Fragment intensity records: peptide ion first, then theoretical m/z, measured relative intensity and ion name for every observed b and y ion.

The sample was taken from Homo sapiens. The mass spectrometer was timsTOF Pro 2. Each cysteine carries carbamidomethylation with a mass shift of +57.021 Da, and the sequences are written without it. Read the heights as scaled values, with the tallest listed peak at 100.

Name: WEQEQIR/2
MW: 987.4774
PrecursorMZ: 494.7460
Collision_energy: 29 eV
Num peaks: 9
288.2030 12 y2
316.1292 19 b2
416.2616 53 y3
444.1878 8 b3
545.3042 38 y4
573.2303 18 b4
673.3628 51 y5
802.4053 100 y6
814.3730 9 b6

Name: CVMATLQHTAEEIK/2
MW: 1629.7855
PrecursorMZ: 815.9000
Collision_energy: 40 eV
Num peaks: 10
260.1064 67 b2
260.1969 58 y2
391.1468 100 b3
518.2820 73 y4
563.2316 70 b5
589.3192 30 y5
676.3157 85 b6
690.3668 95 y6
955.4843 85 y8
1068.5684 25 y9

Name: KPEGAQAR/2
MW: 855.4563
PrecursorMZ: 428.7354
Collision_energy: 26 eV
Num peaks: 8
355.1976 11 b3
374.2146 42 y3
445.2518 23 y4
483.2562 22 b5
502.2732 45 y5
611.3148 10 b6
631.3158 43 y6
728.3686 100 y7

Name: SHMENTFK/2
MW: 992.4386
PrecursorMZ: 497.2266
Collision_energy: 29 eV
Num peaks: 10
225.0982 100 b2
356.1387 78 b3
395.2289 50 y3
485.1813 46 b4
509.2718 22 y4
599.2242 52 b5
638.3144 58 y5
700.2719 26 b6
769.3549 24 y6
847.3403 82 b7

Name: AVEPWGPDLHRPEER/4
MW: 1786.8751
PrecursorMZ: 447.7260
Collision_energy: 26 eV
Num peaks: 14
265.6321 87 y4++
304.1616 68 y2
343.6826 63 y5++
412.2121 28 y6++
433.2041 29 y3
468.7541 96 y7++
526.2676 100 y8++
530.2569 53 y4
574.7940 61 y9++
603.3047 70 y10++
678.3464 14 b12++
696.3444 96 y11++
744.8707 61 y12++
807.3890 28 b14++